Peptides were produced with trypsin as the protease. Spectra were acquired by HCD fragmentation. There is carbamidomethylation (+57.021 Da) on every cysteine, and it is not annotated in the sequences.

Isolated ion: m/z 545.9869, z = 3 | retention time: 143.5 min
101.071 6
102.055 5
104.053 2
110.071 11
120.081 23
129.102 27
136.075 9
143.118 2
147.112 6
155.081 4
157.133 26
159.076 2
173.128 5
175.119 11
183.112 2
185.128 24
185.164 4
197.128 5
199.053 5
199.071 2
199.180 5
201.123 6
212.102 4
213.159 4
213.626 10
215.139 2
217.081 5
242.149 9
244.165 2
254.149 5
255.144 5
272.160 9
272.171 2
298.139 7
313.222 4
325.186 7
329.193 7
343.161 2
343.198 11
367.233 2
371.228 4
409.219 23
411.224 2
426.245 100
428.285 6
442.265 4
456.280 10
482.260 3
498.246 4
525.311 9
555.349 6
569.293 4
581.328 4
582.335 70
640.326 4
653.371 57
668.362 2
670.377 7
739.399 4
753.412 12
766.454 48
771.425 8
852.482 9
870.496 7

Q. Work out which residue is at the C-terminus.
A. Arginine, symbol R.

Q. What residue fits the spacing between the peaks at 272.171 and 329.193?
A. The gap comes to 57.022. The residue that fits is glycine (G), residue mass 57.021.

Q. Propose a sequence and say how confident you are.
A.
1. LASAIVDTVLAGVPGPR 0.99

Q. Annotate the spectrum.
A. {"y1": 175.119, "y2": 272.171, "y3": 329.193, "y4": 426.245, "y4^2": 213.626, "y5": 525.311, "y6": 582.335, "y7": 653.371, "y8": 766.454, "b2": 185.128, "b3": 272.160, "b4": 343.198, "b5": 456.280, "b6": 555.349, "b7": 670.377, "b8": 771.425, "b9": 870.496, "y2-17": 255.144, "y4-17": 409.219, "b3-18": 254.149, "b4-18": 325.186, "b8-18": 753.412, "b9-18": 852.482, "a2": 157.133, "a3": 244.165, "a5": 428.285, "internal PG": 155.081, "internal AS": 159.076, "internal TV-28": 173.128, "internal TV-18": 183.112, "internal IV-28": 185.164, "internal VP": 197.128, "internal DT-18": 199.071, "internal TV": 201.123, "internal IV": 213.159, "internal DT": 217.081, "internal LAG": 242.149, "internal SAIV": 371.228}